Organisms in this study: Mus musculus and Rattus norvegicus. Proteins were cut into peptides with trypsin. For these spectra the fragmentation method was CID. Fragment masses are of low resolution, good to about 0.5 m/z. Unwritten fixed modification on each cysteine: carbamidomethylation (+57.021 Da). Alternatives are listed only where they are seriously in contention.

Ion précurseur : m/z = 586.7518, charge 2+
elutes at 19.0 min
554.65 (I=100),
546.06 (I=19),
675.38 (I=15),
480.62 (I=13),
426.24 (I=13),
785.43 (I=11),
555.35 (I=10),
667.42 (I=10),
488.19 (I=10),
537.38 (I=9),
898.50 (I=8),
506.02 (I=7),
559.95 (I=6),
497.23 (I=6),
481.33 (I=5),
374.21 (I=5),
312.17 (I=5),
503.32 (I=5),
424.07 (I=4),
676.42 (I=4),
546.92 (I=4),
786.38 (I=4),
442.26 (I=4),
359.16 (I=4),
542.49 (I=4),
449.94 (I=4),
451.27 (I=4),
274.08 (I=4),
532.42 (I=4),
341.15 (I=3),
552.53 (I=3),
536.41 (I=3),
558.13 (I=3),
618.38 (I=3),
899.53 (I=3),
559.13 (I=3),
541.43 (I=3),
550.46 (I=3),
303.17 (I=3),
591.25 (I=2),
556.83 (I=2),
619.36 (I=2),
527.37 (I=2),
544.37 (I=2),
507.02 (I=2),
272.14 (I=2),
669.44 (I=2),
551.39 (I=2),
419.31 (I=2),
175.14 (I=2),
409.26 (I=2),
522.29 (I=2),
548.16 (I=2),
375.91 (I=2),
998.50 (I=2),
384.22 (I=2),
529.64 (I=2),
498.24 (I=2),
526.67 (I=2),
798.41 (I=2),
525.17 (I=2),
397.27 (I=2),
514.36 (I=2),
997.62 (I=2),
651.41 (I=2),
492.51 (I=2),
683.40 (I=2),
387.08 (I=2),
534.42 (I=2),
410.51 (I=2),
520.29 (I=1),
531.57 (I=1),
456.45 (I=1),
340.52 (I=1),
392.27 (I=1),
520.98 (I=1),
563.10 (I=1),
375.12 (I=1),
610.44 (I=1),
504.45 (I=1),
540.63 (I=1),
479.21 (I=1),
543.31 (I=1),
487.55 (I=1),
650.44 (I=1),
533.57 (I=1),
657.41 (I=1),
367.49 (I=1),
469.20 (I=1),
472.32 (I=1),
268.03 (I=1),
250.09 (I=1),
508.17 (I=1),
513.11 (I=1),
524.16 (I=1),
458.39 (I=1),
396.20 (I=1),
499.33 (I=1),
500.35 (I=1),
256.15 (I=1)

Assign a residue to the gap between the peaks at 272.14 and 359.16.
The step is 87.02; serine (S) has residue mass 87.03 and matches it.

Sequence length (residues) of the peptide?
It has 9 residues.

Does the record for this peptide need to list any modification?
Yes, the peptide has cyclisation to pyroglutamate on the N-terminus and oxidation on M4.

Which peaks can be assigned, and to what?
y1 +R 175.14
y2 +H 312.17
y3 +N 426.24
y5 +IQ 667.42
y7++ +SM[+15.9949] 451.27
b2 +[-17.0265]-QC 272.14
b3 +S 359.16
y3-NH3 409.26
y4-NH3 537.38
b3-H2O 341.15
b4-H2O 488.19
a5 591.25

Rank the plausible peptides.
  [-17.0265]-QCSM[+15.9949]IQNHR (0.99)

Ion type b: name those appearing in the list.
b2 and b3.

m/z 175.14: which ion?
You are looking at y1 at m/z 175.14, which corresponds to the last residue (R), charge 1+.

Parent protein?
Leucine-rich repeat transmembrane neuronal protein 2 (Lrrtm2, Q8BGA3, Mus musculus), residues 456 to 464; it is shared, with other genes numbering 1.

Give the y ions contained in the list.
y1, y2, y3, y5 and y7.